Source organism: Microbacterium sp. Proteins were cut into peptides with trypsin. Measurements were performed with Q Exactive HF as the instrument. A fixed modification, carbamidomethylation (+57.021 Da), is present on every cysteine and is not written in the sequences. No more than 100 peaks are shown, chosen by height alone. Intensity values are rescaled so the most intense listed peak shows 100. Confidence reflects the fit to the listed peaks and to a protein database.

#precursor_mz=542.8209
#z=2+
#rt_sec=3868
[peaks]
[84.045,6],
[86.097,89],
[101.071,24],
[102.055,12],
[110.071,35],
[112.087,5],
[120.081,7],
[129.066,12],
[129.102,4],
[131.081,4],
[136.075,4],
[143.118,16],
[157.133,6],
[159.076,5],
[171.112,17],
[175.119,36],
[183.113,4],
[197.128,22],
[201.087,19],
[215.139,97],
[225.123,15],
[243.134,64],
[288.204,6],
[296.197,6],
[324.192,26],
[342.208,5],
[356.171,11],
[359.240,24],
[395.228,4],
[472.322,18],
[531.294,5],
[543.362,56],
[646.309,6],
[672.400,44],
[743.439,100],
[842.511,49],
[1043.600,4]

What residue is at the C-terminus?
Residue: arginine (R).

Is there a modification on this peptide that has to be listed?
No, none to report.

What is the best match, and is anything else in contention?
* ELVAEAIALR (prob. 0.99)

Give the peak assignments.
175.119 -> y1, 288.204 -> y2, 359.240 -> y3, 472.322 -> y4, 672.400 -> y6, 743.439 -> y7, 842.511 -> y8, 243.134 -> b2, 225.123 -> b2-H2O, 324.192 -> b3-H2O, 395.228 -> b4-H2O, 102.055 -> a1, 215.139 -> a2, 143.118 -> internal VA-CO, 171.112 -> internal VA, 201.087 -> internal AE, 84.045 -> imm. E-H2O, 86.097 -> imm. L/I, 112.087 -> imm. R-NH3

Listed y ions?
y1, y2, y3, y4, y6, y7 and y8.

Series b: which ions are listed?
b2.

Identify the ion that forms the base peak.
At m/z 743.439: y7, corresponding to the last 7 residues (AEAIALR), charge 1+.

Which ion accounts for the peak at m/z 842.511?
The annotation at m/z 842.511 is y8, which stands for the last 8 residues (VAEAIALR), charge 1+.